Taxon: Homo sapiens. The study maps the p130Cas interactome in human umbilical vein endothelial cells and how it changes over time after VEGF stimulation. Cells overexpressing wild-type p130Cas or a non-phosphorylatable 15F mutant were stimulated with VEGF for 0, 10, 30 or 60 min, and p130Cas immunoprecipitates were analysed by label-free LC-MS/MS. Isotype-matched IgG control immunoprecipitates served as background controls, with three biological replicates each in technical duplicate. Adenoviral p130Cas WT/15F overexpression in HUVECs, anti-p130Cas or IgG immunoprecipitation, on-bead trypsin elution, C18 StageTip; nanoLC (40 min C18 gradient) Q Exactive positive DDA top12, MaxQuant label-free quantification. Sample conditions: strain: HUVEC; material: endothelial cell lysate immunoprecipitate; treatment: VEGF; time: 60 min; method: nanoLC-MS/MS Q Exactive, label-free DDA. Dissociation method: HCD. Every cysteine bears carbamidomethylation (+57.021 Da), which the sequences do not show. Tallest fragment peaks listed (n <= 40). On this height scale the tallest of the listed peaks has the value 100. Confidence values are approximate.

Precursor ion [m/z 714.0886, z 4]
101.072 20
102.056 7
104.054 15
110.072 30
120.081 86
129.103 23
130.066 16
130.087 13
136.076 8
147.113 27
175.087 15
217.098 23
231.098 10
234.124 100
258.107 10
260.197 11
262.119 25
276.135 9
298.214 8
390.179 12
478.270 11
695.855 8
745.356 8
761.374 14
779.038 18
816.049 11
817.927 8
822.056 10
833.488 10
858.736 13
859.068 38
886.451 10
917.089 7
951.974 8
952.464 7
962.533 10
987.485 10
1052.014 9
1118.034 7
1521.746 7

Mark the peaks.
y1 +K at 147.113; y2 +L at 260.197; y4 +SM at 478.270; y7 +EIL at 833.488; y8 +E at 962.533; y12^2+ at 695.855; y13 +M at 1521.746; y13^2+ at 761.374; y14^2+ +I at 817.927; y15^2+ +H at 886.451; y16^2+ +M at 951.974; y17^2+ +A at 987.485; y18^2+ +E at 1052.014; y19^3+ +M at 745.356; y20^3+ +T at 779.038; y21^3+ +E at 822.056; b2 +NF at 262.119; b3 +Q at 390.179; y1-H2O at 129.103; y1-NH3 at 130.087; a2 at 234.124; internal-ET at 231.098; internal-QE at 258.107; internal-FQ at 276.135; immonium Q at 101.072; immonium E at 102.056; immonium M at 104.054; immonium H at 110.072; immonium F at 120.081

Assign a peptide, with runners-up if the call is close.
NFQETMEAMHIMGFSHEEILSMLK - 99%

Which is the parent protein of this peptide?
Myosin-10 (MYH10, P35580), residues 325 to 348.

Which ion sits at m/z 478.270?
m/z 478.270: y4, the last 4 residues (SMLK), charge 1+.

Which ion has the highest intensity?
At m/z 234.124: a2, corresponding to the first 2 residues (NF), charge 1+, minus CO.